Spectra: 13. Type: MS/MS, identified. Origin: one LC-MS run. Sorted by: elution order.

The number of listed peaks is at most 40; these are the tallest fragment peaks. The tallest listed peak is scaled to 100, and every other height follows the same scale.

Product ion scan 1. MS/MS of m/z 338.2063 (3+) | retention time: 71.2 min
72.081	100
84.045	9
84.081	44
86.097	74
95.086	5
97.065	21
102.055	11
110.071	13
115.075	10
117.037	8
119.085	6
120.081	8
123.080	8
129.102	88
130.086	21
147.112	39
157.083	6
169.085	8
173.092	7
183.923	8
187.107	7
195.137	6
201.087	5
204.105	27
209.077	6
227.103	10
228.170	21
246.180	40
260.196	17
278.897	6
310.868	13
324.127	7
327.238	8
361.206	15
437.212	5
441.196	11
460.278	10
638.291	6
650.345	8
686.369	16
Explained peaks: 147.112 y1 +K, 246.180 y2 +V, 361.206 y3 +D, 460.278 y4 +V, 686.369 y6 +PE, 228.170 b2 +VK, 327.238 b3 +V, 129.102 y1-H2O, 130.086 y1-NH3, 441.196 internal PEVD, 72.081 immonium V, 84.045 immonium E-H2O, 84.081 immonium K-NH3, 102.055 immonium E
Assignment: VKVPEVDVK, probability 0.99
Calculated mass: 1011.5964 Da
Error: +0.6 ppm
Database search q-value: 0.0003
Precursor neutral mass: 1011.597 Da
Order not shown by the fragments: V1-K2, P4-E5

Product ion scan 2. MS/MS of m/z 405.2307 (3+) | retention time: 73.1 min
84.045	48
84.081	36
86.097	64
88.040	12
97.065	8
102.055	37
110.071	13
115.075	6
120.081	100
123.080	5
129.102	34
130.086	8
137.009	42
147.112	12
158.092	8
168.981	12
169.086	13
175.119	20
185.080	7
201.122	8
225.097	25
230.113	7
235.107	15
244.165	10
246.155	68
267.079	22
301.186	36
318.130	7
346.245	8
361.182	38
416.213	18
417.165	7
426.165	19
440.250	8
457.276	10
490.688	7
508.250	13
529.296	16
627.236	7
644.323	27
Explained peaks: 147.112 y1 +K, 244.165 y2 +P, 301.186 y3 +G, 416.213 y4 +D, 529.296 y5 +L, 644.323 y6 +D, 457.276 b4, 129.102 y1-H2O, 130.086 y1-NH3, 440.250 b4-NH3, 84.045 immonium Q-NH3, 84.081 immonium K-NH3, 86.097 immonium L/I, 88.040 immonium D
Assignment: KVTQLDLDGPK, probability 0.99
Calculated mass: 1212.6714 Da
Error: -0.9 ppm
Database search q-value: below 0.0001
Precursor neutral mass: 1212.670 Da
Order not shown by the fragments: K1-Q4

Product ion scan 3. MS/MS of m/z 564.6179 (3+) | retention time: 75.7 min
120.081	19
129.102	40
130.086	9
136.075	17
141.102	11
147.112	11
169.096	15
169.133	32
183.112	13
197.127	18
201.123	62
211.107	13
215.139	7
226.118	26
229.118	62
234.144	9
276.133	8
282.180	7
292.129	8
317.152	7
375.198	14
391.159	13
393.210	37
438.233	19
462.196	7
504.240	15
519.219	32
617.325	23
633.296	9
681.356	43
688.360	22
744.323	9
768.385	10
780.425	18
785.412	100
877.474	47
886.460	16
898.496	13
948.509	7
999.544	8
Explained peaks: 147.112 y1 +K, 438.233 y3 +YQ, 681.356 y6 +GSV, 780.425 y7 +V, 877.474 y8 +P, 948.509 y9 +A, 276.133 b2 +FQ, 391.159 b3 +D, 462.196 b4 +A, 519.219 b5 +G, 744.323 b7 +PQ, 129.102 y1-H2O, 130.086 y1-NH3, 211.107 y3-NH3++, 226.118 internal AGP, 120.081 immonium F, 136.075 immonium Y
Assignment: FQDAGPQAPVGSVYQK, probability 0.99
Calculated mass: 1690.8315 Da
Error: +0.2 ppm
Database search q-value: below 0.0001
Precursor neutral mass: 1690.832 Da
Order not shown by the fragments: F1-Q2, P6-Q7, G11-V13, Y14-Q15

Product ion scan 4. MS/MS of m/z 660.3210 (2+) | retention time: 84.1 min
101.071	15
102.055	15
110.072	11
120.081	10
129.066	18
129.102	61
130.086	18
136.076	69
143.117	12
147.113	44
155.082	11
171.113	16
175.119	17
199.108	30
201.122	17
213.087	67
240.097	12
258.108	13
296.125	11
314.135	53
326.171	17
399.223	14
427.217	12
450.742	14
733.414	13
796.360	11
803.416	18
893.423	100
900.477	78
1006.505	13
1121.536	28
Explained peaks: 147.113 y1 +K, 796.360 y6, 893.423 y7 +P, 1006.505 y8 +L, 1121.536 y9 +D, 199.108 b2 +TP, 314.135 b3 +D, 427.217 b4 +L, 129.102 y1-H2O, 130.086 y1-NH3, 296.125 b3-H2O, 171.113 a2, 399.223 a4, 213.087 internal PD, 326.171 internal PDL, 102.055 immonium E, 136.076 immonium Y
Assignment: TPDLPEEEYVK, probability 0.99
Calculated mass: 1318.6293 Da
Error: -1.4 ppm
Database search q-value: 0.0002
Precursor neutral mass: 1318.627 Da
Order not shown by the fragments: T1-P2, E6-V10

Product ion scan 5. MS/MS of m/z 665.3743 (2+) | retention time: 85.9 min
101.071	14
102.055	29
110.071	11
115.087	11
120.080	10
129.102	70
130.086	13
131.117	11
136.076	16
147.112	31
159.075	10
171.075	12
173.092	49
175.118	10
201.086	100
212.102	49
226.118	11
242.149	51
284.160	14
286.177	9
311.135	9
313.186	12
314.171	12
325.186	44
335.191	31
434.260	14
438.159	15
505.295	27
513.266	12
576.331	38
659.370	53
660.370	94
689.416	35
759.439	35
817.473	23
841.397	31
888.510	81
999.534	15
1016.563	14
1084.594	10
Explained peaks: 147.112 y1 +K, 335.191 y3 +ST, 434.260 y4 +V, 505.295 y5 +A, 576.331 y6 +A, 689.416 y7 +L, 817.473 y8 +Q, 888.510 y9 +A, 1016.563 y10 +Q, 201.086 b2 +AE, 314.171 b3 +L, 513.266 b5 +QA, 129.102 y1-H2O, 130.086 y1-NH3, 999.534 y10-NH3, 173.092 a2, 286.177 a3, 242.149 internal LQ, 313.186 internal LQA, 101.071 immonium Q, 102.055 immonium E
Assignment: AELQAQLAAVSTK, probability 0.99
Calculated mass: 1328.7300 Da
Error: +3.1 ppm
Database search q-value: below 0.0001
Precursor neutral mass: 1328.734 Da
Order not shown by the fragments: A1-E2, S11-T12

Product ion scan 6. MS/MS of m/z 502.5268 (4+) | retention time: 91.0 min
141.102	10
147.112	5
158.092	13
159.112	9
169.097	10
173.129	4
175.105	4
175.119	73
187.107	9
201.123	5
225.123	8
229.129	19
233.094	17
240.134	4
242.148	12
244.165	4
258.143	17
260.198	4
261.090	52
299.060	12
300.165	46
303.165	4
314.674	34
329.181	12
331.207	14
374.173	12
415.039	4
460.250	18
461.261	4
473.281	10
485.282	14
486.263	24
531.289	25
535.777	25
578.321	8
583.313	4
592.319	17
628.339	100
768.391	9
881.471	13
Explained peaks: 175.119 y1 +R, 331.207 y3 +GV, 460.250 y4 +E, 531.289 y5 +A, 628.339 y6 +P, 314.674 y6++, 303.165 b3 +SSK, 535.777 b11++, 592.319 b12++ +L, 158.092 y1-NH3, 583.313 b12-H2O++, 141.102 internal PA-CO, 169.097 internal PA, 240.134 internal PAA
Assignment: SSKPTKPAASDLPVPAEGVR, probability 0.90
Calculated mass: 2006.0797 Da
Error: -0.8 ppm
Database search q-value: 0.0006
Precursor neutral mass: 2006.078 Da
Order not shown by the fragments: S1-K3, P4-D11, P13-V14, G18-V19

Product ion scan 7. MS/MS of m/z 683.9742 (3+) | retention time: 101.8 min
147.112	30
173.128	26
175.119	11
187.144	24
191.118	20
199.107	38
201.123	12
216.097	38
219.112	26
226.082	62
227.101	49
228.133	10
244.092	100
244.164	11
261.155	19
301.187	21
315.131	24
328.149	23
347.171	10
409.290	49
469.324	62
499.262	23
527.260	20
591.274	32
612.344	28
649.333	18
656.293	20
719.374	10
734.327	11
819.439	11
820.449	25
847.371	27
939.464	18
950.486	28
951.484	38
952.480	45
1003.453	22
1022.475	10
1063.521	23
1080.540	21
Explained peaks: 147.112 y1 +K, 261.155 y2 +N, 527.260 y4 +HE, 656.293 y5 +E, 1003.453 y8 +SM[Oxidation]I, 734.327 y12++, 847.371 y14++ +PE, 244.092 b2 +EN, 226.082 b2-H2O, 216.097 a2, 328.149 internal PET
Assignment: ENLPETSFESM[Oxidation]IEHENK, probability 0.99
Calculated mass: 2048.8997 Da
Error: +0.5 ppm
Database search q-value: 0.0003
Precursor neutral mass: 2048.901 Da
Order not shown by the fragments: E1-N2, P4-E5, T6-E9, S10-I12, H14-E15

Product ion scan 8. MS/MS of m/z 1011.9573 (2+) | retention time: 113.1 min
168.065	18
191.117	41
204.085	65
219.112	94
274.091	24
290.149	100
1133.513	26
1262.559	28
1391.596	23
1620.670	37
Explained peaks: 1133.513 y9, 1262.559 y10 +E, 1391.596 y11 +E, 1620.670 y13 +DN, 219.112 b2 +FA, 290.149 b3 +A, 191.117 a2
Assignment: FAALDNEEEDEEEEIIK, probability 0.90
Calculated mass: 2021.8953 Da
Error: +2.3 ppm
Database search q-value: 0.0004
Precursor neutral mass: 2021.900 Da
Order not shown by the fragments: F1-A2, D5-N6, E9-K17

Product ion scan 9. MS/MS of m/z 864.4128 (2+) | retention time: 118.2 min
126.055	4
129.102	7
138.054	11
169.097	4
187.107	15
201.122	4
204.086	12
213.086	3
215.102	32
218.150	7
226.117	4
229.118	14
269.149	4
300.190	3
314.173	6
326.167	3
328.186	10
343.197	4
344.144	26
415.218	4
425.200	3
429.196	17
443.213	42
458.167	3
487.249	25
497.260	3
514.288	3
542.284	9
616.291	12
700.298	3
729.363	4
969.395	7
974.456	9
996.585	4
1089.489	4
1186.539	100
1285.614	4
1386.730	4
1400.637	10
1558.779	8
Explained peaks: 218.150 y2 +AK, 487.249 y5 +GPD, 616.291 y6 +E, 974.456 y9 +MNI, 1089.489 y10 +D, 1186.539 y11 +P, 1285.614 y12 +V, 1400.637 y13 +D, 215.102 b2 +VD, 328.186 b3 +I, 443.213 b4 +D, 542.284 b5 +V, 129.102 y1-H2O, 201.122 y2-NH3, 425.200 b4-H2O, 187.107 a2, 300.190 a3, 415.218 a4, 514.288 a5, 213.086 internal PD, 229.118 internal DI, 344.144 internal DID, 458.167 internal PDMN, 700.298 internal PDMNIE
Assignment: VDIDVPDMNIEGPDAK, probability 0.99
Calculated mass: 1726.8084 Da
Error: +1.6 ppm
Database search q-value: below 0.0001
Precursor neutral mass: 1726.811 Da
Order not shown by the fragments: V1-D2, M8-I10, G12-D14, A15-K16

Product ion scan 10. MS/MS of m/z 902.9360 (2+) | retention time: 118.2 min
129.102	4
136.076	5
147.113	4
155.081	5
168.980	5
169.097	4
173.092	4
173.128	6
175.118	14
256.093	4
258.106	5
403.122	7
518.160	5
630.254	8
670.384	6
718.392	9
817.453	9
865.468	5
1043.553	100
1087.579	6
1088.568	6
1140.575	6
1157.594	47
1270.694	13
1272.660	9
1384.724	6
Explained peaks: 175.118 y1 +R, 718.392 y6, 817.453 y7 +V, 1043.553 y9 +PE, 1157.594 y10 +N, 1270.694 y11 +L, 1384.724 y12 +N, 1140.575 y10-NH3, 256.093 b3-H2O, 403.122 b4-H2O, 518.160 b5-NH3, 630.254 b6-H2O
Assignment: ESGM[Oxidation]NLNPEVEGMLIR, probability 0.90
Calculated mass: 1803.8495 Da
Error: +4.4 ppm
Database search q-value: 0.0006
Precursor neutral mass: 1803.857 Da
Order not shown by the fragments: E1-M4, P8-E9, E11-I15

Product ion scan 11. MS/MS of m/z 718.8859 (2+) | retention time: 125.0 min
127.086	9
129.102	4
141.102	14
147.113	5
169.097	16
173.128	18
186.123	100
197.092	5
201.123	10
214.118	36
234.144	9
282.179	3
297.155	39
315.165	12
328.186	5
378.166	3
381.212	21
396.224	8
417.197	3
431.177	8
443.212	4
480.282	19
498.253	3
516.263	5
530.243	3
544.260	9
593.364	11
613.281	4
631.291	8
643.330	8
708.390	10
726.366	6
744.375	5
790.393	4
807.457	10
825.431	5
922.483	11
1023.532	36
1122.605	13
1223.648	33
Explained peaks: 147.113 y1 +K, 234.144 y2 +S, 381.212 y3 +F, 480.282 y4 +V, 593.364 y5 +I, 708.390 y6 +D, 807.457 y7 +V, 922.483 y8 +D, 1023.532 y9 +T, 1122.605 y10 +V, 1223.648 y11 +T, 214.118 b2 +NV, 315.165 b3 +T, 129.102 y1-H2O, 197.092 b2-NH3, 297.155 b3-H2O, 396.224 b4-H2O, 498.253 b5-NH3, 613.281 b6-NH3, 186.123 a2, 173.128 internal VT-CO, 201.123 internal VT, 328.186 internal VDI, 417.197 internal TVTD, 431.177 internal TDVD, 443.212 internal DVDI
Assignment: NVTVTDVDIVFSK, probability 0.99
Calculated mass: 1435.7559 Da
Error: +1.0 ppm
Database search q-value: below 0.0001
Precursor neutral mass: 1435.757 Da
Order not shown by the fragments: N1-V2

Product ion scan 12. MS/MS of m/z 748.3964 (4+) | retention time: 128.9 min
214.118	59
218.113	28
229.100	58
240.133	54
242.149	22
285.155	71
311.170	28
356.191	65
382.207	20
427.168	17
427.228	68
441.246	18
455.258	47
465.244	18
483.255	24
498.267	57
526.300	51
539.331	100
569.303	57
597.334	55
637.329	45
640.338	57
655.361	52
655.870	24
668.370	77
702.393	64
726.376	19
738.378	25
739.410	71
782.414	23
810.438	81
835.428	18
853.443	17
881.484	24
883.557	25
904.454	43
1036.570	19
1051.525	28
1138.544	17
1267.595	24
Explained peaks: 218.113 y2 +AQ, 214.118 b3 +AAA, 285.155 b4 +A, 356.191 b5 +A, 427.228 b6 +A, 498.267 b7 +A, 569.303 b8 +A, 640.338 b9 +A, 739.410 b10 +V, 810.438 b11 +A, 881.484 b12 +A, 240.133 internal AAP, 242.149 internal AAV, 311.170 internal AAAP, 382.207 internal PAAAA, 483.255 internal PAAAAT
Assignment: AAAAAAAAAVAAAAAPAAAATTATPATPAATAATAAQ, probability 0.90
Calculated mass: 2989.5469 Da
Error: +3.2 ppm
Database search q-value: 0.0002
Precursor neutral mass: 2989.556 Da
Order not shown by the fragments: A13-A35, A36-Q37

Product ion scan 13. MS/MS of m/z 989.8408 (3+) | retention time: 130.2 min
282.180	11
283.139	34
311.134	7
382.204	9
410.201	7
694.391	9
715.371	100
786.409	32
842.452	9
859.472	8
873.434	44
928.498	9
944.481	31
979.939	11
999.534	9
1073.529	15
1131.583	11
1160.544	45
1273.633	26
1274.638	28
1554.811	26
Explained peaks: 715.371 y6, 786.409 y7 +A, 873.434 y8 +S, 944.481 y9 +A, 1073.529 y10 +E, 1160.544 y11 +S, 1273.633 y12 +L, 1554.811 y15 +PAI, 859.472 b8, 1131.583 b11 +SAN, 694.391 b7-H2O, 842.452 b8-NH3, 928.498 b9-H2O, 999.534 b10-H2O, 282.180 internal PAI, 283.139 internal ANP, 1274.638 y12 M+1
Assignment: VIQAQTAFSANPANPAILSEASAPISQDR, probability 0.90
Calculated mass: 2966.5098 Da
Error: -3.1 ppm
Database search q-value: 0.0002
Precursor neutral mass: 2966.501 Da
Order not shown by the fragments: V1-F8, S9-N11, P12-N14, P15-I17, P24-R29

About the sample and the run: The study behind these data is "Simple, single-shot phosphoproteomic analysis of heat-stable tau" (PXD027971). Species in the dataset: Macaca mulatta and Rattus norvegicus. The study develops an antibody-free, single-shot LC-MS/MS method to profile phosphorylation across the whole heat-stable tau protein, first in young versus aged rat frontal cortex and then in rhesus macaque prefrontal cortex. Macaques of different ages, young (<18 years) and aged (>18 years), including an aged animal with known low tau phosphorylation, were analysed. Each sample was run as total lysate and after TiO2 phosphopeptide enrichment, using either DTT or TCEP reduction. The sample: material: dorsolateral prefrontal cortex; time: 19.5 years of age; age group: aged, low tau phosphorylation; extract: heat-stable fraction, total lysate (unenriched). Proteins were cut into peptides with trypsin. The data come from Q Exactive.